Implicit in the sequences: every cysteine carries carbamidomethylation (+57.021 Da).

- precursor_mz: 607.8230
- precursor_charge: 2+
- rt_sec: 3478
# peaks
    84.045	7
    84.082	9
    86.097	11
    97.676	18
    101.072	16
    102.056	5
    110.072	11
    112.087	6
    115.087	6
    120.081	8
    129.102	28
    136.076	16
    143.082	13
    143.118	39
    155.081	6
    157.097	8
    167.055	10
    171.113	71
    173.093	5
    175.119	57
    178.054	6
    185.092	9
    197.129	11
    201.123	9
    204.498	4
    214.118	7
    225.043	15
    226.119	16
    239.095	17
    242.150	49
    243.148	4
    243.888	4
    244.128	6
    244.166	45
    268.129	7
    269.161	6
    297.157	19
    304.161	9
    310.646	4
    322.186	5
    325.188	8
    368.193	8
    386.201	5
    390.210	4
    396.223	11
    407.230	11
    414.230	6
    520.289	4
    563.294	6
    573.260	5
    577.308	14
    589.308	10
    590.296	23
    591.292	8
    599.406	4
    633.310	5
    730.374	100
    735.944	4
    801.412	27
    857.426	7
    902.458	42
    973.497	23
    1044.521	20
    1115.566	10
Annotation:
175.119 y1
304.161 y2
633.310 y5
730.374 y6
801.412 y7
902.458 y8
973.497 y9
1044.521 y10
1115.566 y11
171.113 b2
242.150 b3
414.230 b5
396.223 b5-H2O
143.118 a2
115.087 AA-CO internal
143.082 AA internal
155.081 AT-H2O internal
157.097 PS-CO internal
173.093 AT internal
185.092 PS internal
201.123 SL internal
214.118 AAA internal
226.119 AAT-H2O internal
244.128 AAT internal
84.045 imm E-H2O
86.097 imm L/I
102.056 imm E
112.087 imm R-NH3
First choice: VAAATAPSLEER
Est. probability: 0.99
Also possible: none
Modifications: none
Molecular formula: C51H87N15O19
Calculated mass: 1213.6303 Da
Error: +1.0 ppm
Bonds covered: 9 of 11
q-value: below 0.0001
Protein: Uncharacterized protein (LtaPh_2706400, A0A640KK59)
Protein's organism: Leishmania tarentolae
Measured neutral mass: 1213.631 Da

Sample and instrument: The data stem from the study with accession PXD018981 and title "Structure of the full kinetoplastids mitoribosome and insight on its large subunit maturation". Species listed for the study: Leishmania tarentolae and Trypanosoma cruzi cruzi. Digestion of the proteins employed trypsin. Instrument: Q Exactive (fragmentation by HCD).